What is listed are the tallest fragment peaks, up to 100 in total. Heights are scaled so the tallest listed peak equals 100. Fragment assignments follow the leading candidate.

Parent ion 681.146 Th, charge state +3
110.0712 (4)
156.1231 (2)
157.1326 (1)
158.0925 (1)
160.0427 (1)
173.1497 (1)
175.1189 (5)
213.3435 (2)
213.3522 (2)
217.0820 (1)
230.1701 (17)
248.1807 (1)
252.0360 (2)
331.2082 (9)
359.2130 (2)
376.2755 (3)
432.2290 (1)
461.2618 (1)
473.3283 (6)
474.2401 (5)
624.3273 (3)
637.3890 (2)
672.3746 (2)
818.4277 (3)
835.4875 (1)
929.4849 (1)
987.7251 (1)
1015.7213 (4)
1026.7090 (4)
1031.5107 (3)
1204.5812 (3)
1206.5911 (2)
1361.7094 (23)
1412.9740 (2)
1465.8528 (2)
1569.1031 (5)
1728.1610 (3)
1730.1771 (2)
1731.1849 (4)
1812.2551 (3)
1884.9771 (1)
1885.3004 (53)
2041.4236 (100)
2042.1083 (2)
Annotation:
  376.2755 y1
  473.3283 y2
  1026.7090 y5
  1015.7213 b3
  1569.1031 b6
  987.7251 a3
  2041.4236 prec
  230.1701 cleaved tag
Candidate: [+229.1629]-K[+229.1629]AK[+229.1629]PVK[+229.1629]PK[+229.1629]
Posterior probability: 90%
PTMs: a TMT 6/10/11-plex tag on the N-terminus, a TMT 6/10/11-plex tag on K1, a TMT 6/10/11-plex tag on K3, a TMT 6/10/11-plex tag on K6 and a TMT 6/10/11-plex tag on K8 | Explained intensity: 47% | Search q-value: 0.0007 | Measured neutral mass: 2040.416 Da

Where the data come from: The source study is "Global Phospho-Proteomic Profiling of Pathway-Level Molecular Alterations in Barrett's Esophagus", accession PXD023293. Species of origin: Homo sapiens. Recorded for this sample: material: esophageal biopsy; multiplexed: Barrett's esophagus, paired adjacent normal and non-Barrett's control biopsies. The proteins underwent trypsin digestion. Spectrometer: Q Exactive HF-X. Fragments with a clear isotope pattern were recalculated as singly charged ions.